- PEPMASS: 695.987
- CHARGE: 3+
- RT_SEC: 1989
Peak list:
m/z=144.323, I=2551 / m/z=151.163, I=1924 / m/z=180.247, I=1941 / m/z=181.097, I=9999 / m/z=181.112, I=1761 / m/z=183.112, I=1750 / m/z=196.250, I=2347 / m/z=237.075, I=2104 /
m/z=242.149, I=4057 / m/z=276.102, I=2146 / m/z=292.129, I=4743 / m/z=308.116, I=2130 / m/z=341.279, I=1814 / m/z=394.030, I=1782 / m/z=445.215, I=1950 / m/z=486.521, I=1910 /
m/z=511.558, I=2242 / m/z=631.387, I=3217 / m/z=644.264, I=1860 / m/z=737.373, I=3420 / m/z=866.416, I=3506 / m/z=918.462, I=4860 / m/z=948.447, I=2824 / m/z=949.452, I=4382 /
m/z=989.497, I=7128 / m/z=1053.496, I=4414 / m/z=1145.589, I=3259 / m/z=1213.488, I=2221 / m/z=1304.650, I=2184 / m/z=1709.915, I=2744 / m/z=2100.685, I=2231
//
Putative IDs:
1. YQEM(+15.99)QSSAGVAGDDLRNTK	fairly confident
Calculated mass: 2084.9433 Da; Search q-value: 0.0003; Species: Sparus aurata; Observed mass: 2084.939 Da; Residues the ladder does not order: Y1-Q2, E3-A8, G9-V10, G12-D14, L15-K19
Explained peaks:
| m/z | ion |
|---|---|
| 989.497 | y9+ |
| 918.462 | y8+ |
| 292.129 | b2+ |
| 1145.589 | y11+ |
| 631.387 | y5+ |

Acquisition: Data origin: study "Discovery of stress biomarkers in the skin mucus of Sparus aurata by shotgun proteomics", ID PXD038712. Derived from Sparus aurata. Sample details: material: skin mucus; treatment: hypoxia. Peptides were produced with trypsin as the protease. Note that the instrument was Q Exactive.